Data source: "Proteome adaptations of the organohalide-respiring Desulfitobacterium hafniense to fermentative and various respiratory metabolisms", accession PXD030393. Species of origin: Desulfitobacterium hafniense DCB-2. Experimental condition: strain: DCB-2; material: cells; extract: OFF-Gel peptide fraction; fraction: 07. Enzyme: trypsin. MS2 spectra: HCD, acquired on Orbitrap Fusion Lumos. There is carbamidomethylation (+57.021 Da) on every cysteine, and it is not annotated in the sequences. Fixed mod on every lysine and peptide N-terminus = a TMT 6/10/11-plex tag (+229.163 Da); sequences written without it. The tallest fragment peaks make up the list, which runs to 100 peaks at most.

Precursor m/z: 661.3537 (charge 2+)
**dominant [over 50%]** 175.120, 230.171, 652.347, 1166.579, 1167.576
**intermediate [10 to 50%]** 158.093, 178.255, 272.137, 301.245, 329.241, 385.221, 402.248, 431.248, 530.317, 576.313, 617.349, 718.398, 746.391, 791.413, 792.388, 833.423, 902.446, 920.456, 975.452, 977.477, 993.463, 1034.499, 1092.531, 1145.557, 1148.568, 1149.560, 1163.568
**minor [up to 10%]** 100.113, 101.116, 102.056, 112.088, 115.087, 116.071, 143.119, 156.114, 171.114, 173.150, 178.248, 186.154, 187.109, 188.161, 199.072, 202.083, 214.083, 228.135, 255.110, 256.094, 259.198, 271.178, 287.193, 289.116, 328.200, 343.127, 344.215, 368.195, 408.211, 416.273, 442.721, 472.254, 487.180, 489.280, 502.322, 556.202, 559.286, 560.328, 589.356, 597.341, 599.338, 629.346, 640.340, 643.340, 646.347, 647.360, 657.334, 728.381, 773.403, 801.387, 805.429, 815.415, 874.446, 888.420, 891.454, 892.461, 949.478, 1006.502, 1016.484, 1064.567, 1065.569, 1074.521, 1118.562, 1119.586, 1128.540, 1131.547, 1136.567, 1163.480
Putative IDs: {"GGSVSESSGGLR": 0.99}
Molecular formula: C50[13C]4H93N16[15N]O21; Monoisotopic mass: 1320.6836 Da; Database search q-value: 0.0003; Species: Desulfitobacterium hafniense; Peptide ends: one end was not made by the enzyme
Peak identities:
102.056 → imm(E)
112.088 → imm(R-NH3)
158.093 → y1-NH3+
175.120 → y1+
202.083 → int SGG
228.135 → int GGL
230.171 → intact tag
259.198 → a1+
271.178 → y2-NH3+
287.193 → b1+
289.116 → int SSGG
328.200 → y3-NH3+
344.215 → b2+
385.221 → y4-NH3+
402.248 → y4+
431.248 → b3+
472.254 → y5-NH3+
489.280 → y5+
502.322 → a4+
530.317 → b4+
559.286 → y6-NH3+
576.313 → y6+
589.356 → a5+
599.338 → b5-H2O+
617.349 → b5+
652.347 → precursor-H2O++
718.398 → a6+
728.381 → b6-H2O+
746.391 → b6+
792.388 → y8+
805.429 → a7+
815.415 → b7-H2O+
833.423 → b7+
891.454 → y9+
892.461 → a8+
902.446 → b8-H2O+
920.456 → b8+
949.478 → a9+
977.477 → b9+
1006.502 → a10+
1016.484 → b10-H2O+
1034.499 → b10+